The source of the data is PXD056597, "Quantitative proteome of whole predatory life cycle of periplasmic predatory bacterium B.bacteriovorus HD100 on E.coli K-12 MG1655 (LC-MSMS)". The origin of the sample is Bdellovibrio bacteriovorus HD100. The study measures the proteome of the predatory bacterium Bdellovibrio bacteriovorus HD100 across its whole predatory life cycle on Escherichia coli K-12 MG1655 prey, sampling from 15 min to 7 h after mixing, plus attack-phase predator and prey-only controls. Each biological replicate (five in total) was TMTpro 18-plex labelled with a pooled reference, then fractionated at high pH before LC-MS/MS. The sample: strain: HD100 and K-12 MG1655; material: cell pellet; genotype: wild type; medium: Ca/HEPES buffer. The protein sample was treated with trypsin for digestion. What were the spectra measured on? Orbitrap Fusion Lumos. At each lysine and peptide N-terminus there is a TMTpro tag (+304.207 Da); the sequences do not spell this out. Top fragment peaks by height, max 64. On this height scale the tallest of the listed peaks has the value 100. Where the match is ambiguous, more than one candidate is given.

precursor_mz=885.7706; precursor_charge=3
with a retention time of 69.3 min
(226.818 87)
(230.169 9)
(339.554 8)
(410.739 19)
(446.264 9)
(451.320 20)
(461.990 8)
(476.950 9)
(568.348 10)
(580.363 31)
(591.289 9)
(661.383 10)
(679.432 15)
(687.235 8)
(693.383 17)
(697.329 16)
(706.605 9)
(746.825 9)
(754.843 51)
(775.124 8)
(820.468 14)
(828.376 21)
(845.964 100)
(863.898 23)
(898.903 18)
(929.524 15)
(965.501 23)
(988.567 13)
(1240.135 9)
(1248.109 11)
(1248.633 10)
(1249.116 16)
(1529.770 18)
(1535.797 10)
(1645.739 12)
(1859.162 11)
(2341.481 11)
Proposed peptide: RMSEQGMGPDDFASYVEK
Match probability: 0.90
Formula: C102[13C]14H181N25[15N]4O37S2 | Calculated mass: 2654.2966 Da | Mass error: -2.5 ppm | Intensity explained: 33% | Bond coverage: 8 of 17 | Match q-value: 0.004 | Order taken from the database: R1-G8, P9-D10, S14-Y15
Peak assignments:
ion	m/z
y1	451.320
y2	580.363
b8++	591.289
b3-H2O	661.383
y3	679.432
b10++	697.329
b11++	754.843
b12++	828.376
b13++	863.898
b14-NH3++	898.903
y5	929.524